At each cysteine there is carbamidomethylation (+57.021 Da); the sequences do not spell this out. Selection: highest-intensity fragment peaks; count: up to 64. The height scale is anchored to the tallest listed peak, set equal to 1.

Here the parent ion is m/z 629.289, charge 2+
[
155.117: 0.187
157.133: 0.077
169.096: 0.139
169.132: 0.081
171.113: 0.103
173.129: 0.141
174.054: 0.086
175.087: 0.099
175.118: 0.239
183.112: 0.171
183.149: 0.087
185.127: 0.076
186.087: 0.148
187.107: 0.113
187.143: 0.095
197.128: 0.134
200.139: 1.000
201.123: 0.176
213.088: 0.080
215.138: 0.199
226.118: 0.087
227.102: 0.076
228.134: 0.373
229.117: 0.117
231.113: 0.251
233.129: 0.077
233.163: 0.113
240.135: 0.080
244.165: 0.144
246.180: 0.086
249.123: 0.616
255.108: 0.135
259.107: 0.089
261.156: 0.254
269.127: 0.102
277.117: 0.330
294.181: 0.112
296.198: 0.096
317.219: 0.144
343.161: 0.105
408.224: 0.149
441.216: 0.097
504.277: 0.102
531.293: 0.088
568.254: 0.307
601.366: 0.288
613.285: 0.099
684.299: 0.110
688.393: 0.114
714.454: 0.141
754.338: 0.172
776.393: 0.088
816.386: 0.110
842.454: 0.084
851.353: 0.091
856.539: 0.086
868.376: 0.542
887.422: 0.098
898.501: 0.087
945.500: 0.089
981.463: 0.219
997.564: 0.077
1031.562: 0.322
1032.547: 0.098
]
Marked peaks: a2 at 249.123, b2-H2O at 259.107, y2 at 261.156, b2 at 277.117, y3 at 408.224, y4 at 568.254, y5 at 754.338, y6-NH3 at 851.353, y6 at 868.376, y7 at 981.463
Shortlist:
1. EFINWCFNK (very strong, 99%)
Mods: only the fixed ones; Molecular formula: C59H80N14O15S; Monoisotopic mass: 1256.5648 Da; Explained intensity: 26%; Backbone bonds with an ion: 6 of 8; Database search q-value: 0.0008; Organism: Aquifex aeolicus; Precursor neutral mass: 1256.563 Da

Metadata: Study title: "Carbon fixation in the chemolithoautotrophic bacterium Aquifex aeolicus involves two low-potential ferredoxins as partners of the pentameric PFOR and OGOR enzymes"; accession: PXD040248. The sample was obtained from Aquifex aeolicus. The sample: strain: VF5; material: cells; medium: SME mineral medium with thiosulfate under H2/CO2; time: late exponential phase; extract: total protein extract (5% SDS), S-Trap digestion. The digesting enzyme was trypsin. Instrument: Q Exactive, HCD.